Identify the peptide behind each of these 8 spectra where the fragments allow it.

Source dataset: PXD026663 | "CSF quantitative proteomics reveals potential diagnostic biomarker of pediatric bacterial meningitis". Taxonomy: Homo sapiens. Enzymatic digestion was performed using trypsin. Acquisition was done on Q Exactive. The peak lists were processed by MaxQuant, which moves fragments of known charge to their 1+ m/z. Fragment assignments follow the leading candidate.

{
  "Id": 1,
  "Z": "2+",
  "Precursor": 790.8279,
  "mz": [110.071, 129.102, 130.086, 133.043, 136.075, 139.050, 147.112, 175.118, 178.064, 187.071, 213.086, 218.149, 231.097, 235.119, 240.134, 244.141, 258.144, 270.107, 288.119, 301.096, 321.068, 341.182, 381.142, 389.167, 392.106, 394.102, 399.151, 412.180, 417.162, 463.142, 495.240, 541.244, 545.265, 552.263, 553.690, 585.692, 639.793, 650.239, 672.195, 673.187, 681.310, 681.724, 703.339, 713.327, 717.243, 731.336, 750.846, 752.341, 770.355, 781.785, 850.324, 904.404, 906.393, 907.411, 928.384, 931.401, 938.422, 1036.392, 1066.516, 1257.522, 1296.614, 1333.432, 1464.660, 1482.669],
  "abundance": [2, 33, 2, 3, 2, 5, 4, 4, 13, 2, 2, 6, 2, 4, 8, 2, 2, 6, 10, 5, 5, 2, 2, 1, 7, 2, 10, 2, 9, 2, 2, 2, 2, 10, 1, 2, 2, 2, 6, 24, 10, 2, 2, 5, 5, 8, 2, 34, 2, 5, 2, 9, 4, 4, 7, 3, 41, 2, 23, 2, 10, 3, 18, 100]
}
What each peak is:
* 175.118 = y1
* 650.239 = y6
* 850.324 = y8
* 1036.392 = y9
* 187.071 = b2
* 288.119 = b3
* 417.162 = b4
* 545.265 = b5
* 731.336 = b6
* 931.401 = b8
* 244.141 = y2-H3PO4
* 495.240 = y5-H3PO4
* 552.263 = y6-H3PO4
* 681.310 = y7-H3PO4
* 381.142 = y7-H2O++
* 752.341 = y8-H3PO4
* 938.422 = y9-H3PO4
* 1066.516 = y10-H3PO4
* 1296.614 = y12-H3PO4
* 270.107 = b3-H2O
* 399.151 = b4-H2O
* 713.327 = b6-H2O
* 389.167 = a4
* 703.339 = a6
* 110.071 = Imm-H
Leading candidate: ADTEKWAEGGGHS[Phospho]R (95%)

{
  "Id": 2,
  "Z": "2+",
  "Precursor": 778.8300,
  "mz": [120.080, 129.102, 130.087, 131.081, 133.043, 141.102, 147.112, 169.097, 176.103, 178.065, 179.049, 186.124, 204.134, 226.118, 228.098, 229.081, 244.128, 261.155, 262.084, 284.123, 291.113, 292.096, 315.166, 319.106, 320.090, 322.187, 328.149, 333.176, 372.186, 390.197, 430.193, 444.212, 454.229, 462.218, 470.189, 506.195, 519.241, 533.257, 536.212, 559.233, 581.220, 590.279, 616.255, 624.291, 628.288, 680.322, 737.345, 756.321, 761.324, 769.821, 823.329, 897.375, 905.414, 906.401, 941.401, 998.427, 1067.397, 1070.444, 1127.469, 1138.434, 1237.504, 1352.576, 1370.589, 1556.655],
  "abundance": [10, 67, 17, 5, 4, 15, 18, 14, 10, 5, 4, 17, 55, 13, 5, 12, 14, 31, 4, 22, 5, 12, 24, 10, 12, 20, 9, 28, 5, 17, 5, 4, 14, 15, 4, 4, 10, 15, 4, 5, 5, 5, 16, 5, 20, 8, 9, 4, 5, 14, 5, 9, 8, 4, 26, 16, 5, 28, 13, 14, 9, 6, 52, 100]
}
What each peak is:
* 147.112 = y1
* 204.134 = y2
* 333.176 = y3
* 462.218 = y4
* 533.257 = y5
* 680.322 = y6
* 941.401 = y8
* 1127.469 = y9
* 628.288 = y10++
* 1370.589 = y11
* 430.193 = b4
* 616.255 = b5
* 129.102 = y1-H2O
* 130.087 = y1-NH3
* 186.124 = y2-H2O
* 315.166 = y3-H2O
* 444.212 = y4-H2O
* 823.329 = y7-NH3
* 1352.576 = y11-H2O
* 769.821 = prec-H2O++
* 1556.655 = prec
* 120.080 = Imm-F
* 133.043 = Imm-C(cam)
Leading candidate: ADDKE[Carbamidomethyl]TC[Carbamidomethyl]FAEEGK (20%); or ADDKETC[Carbamidomethyl]FAE[Carbamidomethyl]EGK (20%); or ADDKETC[Carbamidomethyl]FAEE[Carbamidomethyl]GK (15%); or ADDK[Carbamidomethyl]ETC[Carbamidomethyl]FAEEGK (10%); or another sequence or form (35%)
The peaks do not settle the modification site.

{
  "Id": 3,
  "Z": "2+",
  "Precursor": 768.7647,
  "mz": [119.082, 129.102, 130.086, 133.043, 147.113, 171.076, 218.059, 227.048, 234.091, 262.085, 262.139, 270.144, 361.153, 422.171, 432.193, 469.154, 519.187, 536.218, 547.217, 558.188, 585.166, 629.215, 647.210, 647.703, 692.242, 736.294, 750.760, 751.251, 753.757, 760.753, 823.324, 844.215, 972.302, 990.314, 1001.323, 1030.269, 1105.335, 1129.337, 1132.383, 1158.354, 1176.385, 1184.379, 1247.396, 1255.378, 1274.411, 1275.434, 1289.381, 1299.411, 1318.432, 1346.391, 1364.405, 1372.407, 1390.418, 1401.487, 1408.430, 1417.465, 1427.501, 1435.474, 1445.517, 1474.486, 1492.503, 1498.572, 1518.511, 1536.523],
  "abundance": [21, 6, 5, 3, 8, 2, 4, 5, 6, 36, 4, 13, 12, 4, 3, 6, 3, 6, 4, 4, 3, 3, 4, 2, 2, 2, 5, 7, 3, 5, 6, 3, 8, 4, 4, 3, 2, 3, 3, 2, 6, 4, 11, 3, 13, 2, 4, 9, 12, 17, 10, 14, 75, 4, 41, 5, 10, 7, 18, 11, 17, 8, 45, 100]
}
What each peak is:
* 147.113 = y1
* 262.139 = y2
* 422.171 = y3
* 536.218 = y4
* 736.294 = y6
* 823.324 = y7
* 990.314 = y8
* 1105.335 = y9
* 1176.385 = y10
* 1275.434 = y11
* 1435.474 = y12
* 262.085 = b2
* 361.153 = b3
* 432.193 = b4
* 547.217 = b5
* 1001.323 = b9
* 1390.418 = b12
* 129.102 = y1-H2O
* 130.086 = y1-NH3
* 519.187 = y4-NH3
* 972.302 = y8-H2O
* 629.215 = y11-H2O++
* 1417.465 = y12-H2O
* 1372.407 = b12-H2O
* 234.091 = a2
* 1536.523 = prec
* 133.043 = Imm-C(cam)
Leading candidate: TC[Carbamidomethyl]VADESAENC[Carbamidomethyl]DK and a calcium ion in place of two protons (+37.947 Da), position not fixed by the fragments (90%)

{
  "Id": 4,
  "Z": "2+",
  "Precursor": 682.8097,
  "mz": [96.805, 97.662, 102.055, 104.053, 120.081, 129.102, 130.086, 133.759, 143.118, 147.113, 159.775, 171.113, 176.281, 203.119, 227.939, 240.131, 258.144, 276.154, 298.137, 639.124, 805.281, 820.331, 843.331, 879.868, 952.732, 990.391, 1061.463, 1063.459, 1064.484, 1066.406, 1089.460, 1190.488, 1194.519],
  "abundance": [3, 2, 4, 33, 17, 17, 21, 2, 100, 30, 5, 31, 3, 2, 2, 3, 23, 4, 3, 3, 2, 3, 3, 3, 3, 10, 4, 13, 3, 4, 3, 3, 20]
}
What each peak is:
* 147.113 = y1
* 276.154 = y2
* 1063.459 = y9
* 1194.519 = y10
* 171.113 = b2
* 843.331 = b8
* 990.391 = b9
* 1089.460 = b10
* 129.102 = y1-H2O
* 130.086 = y1-NH3
* 258.144 = y2-H2O
* 143.118 = a2
* 1061.463 = a10
* 102.055 = Imm-E
* 104.053 = Imm-M
* 120.081 = Imm-F
Leading candidate: AVMDDFAAFVEK plus a sodium ion in place of a proton (+21.982 Da), site not determined (90%)

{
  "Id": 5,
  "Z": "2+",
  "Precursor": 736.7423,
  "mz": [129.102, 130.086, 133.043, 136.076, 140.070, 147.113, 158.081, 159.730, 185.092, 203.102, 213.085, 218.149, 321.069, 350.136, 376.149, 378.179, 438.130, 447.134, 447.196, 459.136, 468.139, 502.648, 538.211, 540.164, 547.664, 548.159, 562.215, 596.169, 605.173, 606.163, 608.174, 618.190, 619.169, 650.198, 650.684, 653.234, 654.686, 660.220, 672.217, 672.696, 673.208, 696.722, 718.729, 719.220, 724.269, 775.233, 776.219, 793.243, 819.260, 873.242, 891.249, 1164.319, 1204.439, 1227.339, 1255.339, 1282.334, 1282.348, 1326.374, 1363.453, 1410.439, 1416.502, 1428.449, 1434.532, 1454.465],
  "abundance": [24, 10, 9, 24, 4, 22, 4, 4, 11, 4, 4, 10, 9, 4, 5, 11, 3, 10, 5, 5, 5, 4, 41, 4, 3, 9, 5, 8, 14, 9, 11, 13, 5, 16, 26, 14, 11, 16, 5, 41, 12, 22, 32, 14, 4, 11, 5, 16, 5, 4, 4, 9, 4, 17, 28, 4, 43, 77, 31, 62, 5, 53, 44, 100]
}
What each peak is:
* 147.113 = y1
* 218.149 = y2
* 378.179 = y3
* 538.211 = y4
* 653.234 = y5
* 724.269 = y6
* 540.164 = y9++
* 672.217 = y11++
* 1255.339 = b10
* 1326.374 = b11
* 129.102 = y1-H2O
* 130.086 = y1-NH3
* 502.648 = y8-H2O++
* 213.085 = b2-H2O
* 376.149 = b3-H2O
* 203.102 = a2
* 1227.339 = a10
* 133.043 = Imm-C(cam)
* 136.076 = Imm-Y
Leading candidate: ETYGEMADC[Carbamidomethyl]C[Carbamidomethyl]AK + a calcium ion in place of two protons (+37.947 Da) (site open) (90%)

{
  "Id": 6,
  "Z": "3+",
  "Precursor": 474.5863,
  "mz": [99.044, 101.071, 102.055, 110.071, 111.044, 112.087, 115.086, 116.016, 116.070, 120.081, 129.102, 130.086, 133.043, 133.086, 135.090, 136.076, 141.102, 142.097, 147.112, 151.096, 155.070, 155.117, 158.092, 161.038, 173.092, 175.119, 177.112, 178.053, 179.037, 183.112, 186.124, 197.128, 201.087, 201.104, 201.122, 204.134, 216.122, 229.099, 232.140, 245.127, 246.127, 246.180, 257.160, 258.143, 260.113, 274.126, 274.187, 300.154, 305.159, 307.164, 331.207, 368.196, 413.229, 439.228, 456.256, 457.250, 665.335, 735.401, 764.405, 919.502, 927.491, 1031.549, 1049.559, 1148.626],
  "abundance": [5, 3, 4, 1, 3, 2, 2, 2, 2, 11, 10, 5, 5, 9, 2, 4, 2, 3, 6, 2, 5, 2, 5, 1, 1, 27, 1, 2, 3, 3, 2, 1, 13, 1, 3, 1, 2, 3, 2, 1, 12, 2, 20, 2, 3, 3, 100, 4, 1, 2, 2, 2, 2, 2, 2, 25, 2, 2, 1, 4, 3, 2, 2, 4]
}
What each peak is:
* 147.112 = y1
* 246.180 = y2
* 197.128 = y3++
* 735.401 = y7
* 1049.559 = y9
* 1148.626 = y10
* 129.102 = y1-H2O
* 130.086 = y1-NH3
* 1031.549 = y9-H2O
* 133.043 = a1
* 246.127 = a2
* 102.055 = Imm-E
* 120.081 = Imm-F
Leading candidate: C[Carbamidomethyl]LVEK[Carbamidomethyl]GDVAFVK (35%); or C[Carbamidomethyl]LVE[Carbamidomethyl]KGDVAFVK (25%); or C[Carbamidomethyl]LVEKGD[Carbamidomethyl]VAFVK (15%); or another sequence or form (25%)
The peaks do not settle the modification site.

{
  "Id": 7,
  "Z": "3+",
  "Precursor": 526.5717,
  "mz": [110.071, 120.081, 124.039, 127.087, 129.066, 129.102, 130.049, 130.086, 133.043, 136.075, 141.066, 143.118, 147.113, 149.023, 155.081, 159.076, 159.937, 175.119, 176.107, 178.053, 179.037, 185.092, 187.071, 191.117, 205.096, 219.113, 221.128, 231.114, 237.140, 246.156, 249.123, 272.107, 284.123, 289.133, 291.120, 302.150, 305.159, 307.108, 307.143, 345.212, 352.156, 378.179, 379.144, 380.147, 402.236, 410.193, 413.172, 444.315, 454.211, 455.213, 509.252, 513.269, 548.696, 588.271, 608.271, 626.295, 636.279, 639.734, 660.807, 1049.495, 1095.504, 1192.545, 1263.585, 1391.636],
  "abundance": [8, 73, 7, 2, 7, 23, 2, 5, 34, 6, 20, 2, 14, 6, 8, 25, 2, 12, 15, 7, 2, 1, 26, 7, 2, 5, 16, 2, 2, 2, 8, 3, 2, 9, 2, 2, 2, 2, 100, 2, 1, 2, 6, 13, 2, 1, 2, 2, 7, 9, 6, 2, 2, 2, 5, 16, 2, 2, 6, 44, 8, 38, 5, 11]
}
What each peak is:
* 147.113 = y1
* 345.212 = y3
* 402.236 = y4
* 455.213 = y8++
* 1095.504 = y10
* 1192.545 = y11
* 1263.585 = y12
* 660.807 = y13++
* 1391.636 = y14
* 187.071 = b2
* 129.102 = y1-H2O
* 130.086 = y1-NH3
* 513.269 = y5-NH3
* 588.271 = y11-NH3++
* 159.076 = a2
* 284.123 = int(PGE)
Leading candidate: GEAGAPGEEDIQGPTK, carrying a sodium ion in place of a proton (+21.982 Da) at an undetermined site (90%)

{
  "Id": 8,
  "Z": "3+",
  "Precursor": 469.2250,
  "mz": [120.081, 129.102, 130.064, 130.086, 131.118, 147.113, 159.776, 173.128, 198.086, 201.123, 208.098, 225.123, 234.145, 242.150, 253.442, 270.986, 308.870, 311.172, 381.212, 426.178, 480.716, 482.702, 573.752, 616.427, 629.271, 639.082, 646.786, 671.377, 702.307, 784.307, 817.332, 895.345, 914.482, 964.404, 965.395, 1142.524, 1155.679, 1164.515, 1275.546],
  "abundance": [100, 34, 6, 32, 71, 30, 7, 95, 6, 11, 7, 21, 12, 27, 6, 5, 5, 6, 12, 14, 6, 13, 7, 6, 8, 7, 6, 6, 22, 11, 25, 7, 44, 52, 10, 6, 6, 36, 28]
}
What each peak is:
* 147.113 = y1
* 234.145 = y2
* 381.212 = y3
* 702.307 = y6
* 817.332 = y7
* 964.404 = y8
* 482.702 = y8++
* 1164.515 = y10
* 646.786 = y11++
* 242.150 = b2
* 129.102 = y1-H2O
* 130.086 = y1-NH3
* 573.752 = y10-H2O++
* 1275.546 = y11-NH3
* 225.123 = b2-NH3
* 311.172 = b3-H2O
* 173.128 = int(SL-CO)
* 201.123 = int(SL)
* 120.081 = Imm-F
Leading candidate: LQSLFDSPDFSK + a sodium ion in place of a proton (+21.982 Da) (site open) (90%)